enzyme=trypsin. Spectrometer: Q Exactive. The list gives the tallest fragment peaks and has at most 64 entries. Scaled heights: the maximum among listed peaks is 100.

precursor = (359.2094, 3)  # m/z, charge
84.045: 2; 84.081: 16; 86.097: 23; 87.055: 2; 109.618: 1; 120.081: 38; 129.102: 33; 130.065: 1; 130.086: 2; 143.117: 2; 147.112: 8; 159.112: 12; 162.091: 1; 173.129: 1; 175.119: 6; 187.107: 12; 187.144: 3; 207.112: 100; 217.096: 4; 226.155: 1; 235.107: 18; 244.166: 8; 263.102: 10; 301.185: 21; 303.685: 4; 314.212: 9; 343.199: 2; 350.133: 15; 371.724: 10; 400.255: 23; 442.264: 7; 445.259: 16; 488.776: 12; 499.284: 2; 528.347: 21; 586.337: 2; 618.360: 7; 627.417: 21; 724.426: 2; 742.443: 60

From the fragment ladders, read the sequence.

A precursor at m/z 359.2094 with charge 3+ means a neutral mass of 1074.606 Da.

y ladder from the C-terminus, baseline water + proton = 19.018:
y1 147.112: +128.094 = K
y2 244.166: +97.054 = P
y3 301.185: +57.019 = G
y4 400.255: +99.070 = V
y5 528.347: +128.092 = K
y6 627.417: +99.070 = V
y7 742.443: +115.026 = D
Intact peptide (MH+) less the final y ion: 333.17 = a stretch that the mass alone does not identify

Putting the steps together: <333.17>DVKVGPK. This is not a full sequence.

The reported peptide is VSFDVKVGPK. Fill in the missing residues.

333.17 = VSF (calculated 333.169)
Its calculated mass is 1074.607 Da, and the precursor gives 1074.606.

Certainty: near certain, 99%
Peak assignments:
84.081	imm. K-NH3
120.081	imm. F
129.102	y1-H2O+
130.086	y1-NH3+
147.112	y1+
159.112	a2+
187.107	b2+
207.112	int. SF-CO
217.096	int. SF-H2O
226.155	y2-H2O+
235.107	int. SF
244.166	y2+
263.102	int. FD
301.185	y3+
314.212	y6++
350.133	int. SFD
371.724	y7++
400.255	y4+
442.264	int. DVKV
445.259	y8++
488.776	y9++
528.347	y5+
627.417	y6+
724.426	y7-H2O+
742.443	y7+